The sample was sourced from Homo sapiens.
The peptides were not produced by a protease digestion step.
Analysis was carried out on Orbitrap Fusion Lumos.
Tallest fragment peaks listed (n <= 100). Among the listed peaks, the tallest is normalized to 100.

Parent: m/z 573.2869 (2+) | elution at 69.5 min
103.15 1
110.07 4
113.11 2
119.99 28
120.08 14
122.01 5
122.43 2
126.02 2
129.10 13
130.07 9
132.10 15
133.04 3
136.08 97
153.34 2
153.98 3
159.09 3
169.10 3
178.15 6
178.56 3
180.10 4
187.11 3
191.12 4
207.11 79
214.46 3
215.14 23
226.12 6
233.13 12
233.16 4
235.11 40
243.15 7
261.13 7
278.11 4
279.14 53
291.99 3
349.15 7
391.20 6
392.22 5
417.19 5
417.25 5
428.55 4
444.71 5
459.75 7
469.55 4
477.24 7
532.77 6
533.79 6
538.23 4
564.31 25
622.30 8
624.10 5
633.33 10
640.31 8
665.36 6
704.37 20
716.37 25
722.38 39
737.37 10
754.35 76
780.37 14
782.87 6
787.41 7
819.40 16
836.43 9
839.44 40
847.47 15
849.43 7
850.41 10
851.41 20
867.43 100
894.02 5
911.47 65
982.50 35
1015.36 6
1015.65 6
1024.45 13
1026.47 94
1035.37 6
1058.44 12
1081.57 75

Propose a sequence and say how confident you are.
{"YANKYNIM[+15.9949]L": 0.99}

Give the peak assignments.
{"y1": 132.10, "y2": 279.14, "y3": 392.22, "y7": 911.47, "y8": 982.50, "b2": 235.11, "b3": 349.15, "b4": 477.24, "b5": 640.31, "b6": 754.35, "b7": 867.43, "y2-CH4SO": 215.14, "y2-H2O": 261.13, "y7-CH4SO": 847.47, "b5-H2O": 622.30, "b7-H2O": 849.43, "b7-NH3": 850.41, "a2": 207.11, "a7": 839.44, "internal NK": 243.15, "internal YN": 278.11, "internal YNI": 391.20, "internal YNIM[+15.9949]": 538.23, "Y immonium": 136.08}

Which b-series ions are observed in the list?
b2, b3, b4, b5, b6 and b7.

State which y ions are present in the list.
y1, y2, y3, y7 and y8.

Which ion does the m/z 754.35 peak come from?
It is b6 at m/z 754.35: the first 6 residues (YANKYN), charge 1+.